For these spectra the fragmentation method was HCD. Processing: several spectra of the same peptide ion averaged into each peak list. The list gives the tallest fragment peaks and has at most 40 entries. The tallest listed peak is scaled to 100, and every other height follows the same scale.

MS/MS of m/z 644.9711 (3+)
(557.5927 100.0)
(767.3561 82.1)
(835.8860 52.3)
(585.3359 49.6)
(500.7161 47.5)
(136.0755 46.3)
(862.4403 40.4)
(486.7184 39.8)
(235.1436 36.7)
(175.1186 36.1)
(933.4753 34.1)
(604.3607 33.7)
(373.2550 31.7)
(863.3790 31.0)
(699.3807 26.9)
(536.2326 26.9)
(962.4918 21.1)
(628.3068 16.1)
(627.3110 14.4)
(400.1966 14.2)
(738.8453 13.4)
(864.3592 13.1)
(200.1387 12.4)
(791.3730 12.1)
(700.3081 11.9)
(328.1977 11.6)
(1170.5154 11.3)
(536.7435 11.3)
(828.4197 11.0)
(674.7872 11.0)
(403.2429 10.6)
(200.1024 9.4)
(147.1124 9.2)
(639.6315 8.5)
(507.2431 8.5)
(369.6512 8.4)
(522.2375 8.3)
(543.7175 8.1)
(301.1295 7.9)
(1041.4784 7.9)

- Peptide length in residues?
  It has 16 residues.

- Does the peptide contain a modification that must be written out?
  Yes, the peptide carries carbamidomethylation on Y7.

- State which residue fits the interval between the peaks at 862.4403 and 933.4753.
  The gap equals 71.0350 and corresponds to alanine (A), which has a residue mass of 71.0371.

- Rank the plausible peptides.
  * YVHGGEY(+57.02)HAYNPDVVR 99%

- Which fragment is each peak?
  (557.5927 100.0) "y14+++"
(767.3561 82.1) "y13++"
(835.8860 52.3) "y14++"
(585.3359 49.6) "y5"
(500.7161 47.5) "b8++"
(136.0755 46.3) "immonium Y"
(862.4403 40.4) "y7"
(486.7184 39.8) "?"
(235.1436 36.7) "a2"
(175.1186 36.1) "y1"
(933.4753 34.1) "y8"
(604.3607 33.7) "?"
(373.2550 31.7) "y3"
(863.3790 31.0) "?"
(699.3807 26.9) "y6"
(536.2326 26.9) "b9++"
(962.4918 21.1) "?"
(628.3068 16.1) "?"
(627.3110 14.4) "?"
(400.1966 14.2) "b3"
(738.8453 13.4) "y12++"
(864.3592 13.1) "?"
(200.1387 12.4) "?"
(791.3730 12.1) "?"
(700.3081 11.9) "?"
(328.1977 11.6) "?"
(1170.5154 11.3) "?"
(536.7435 11.3) "b9++ 13C"
(828.4197 11.0) "?"
(674.7872 11.0) "b11++"
(403.2429 10.6) "?"
(200.1024 9.4) "?"
(147.1124 9.2) "?"
(639.6315 8.5) "?"
(507.2431 8.5) "?"
(369.6512 8.4) "?"
(522.2375 8.3) "?"
(543.7175 8.1) "?"
(301.1295 7.9) "?"
(1041.4784 7.9) "?"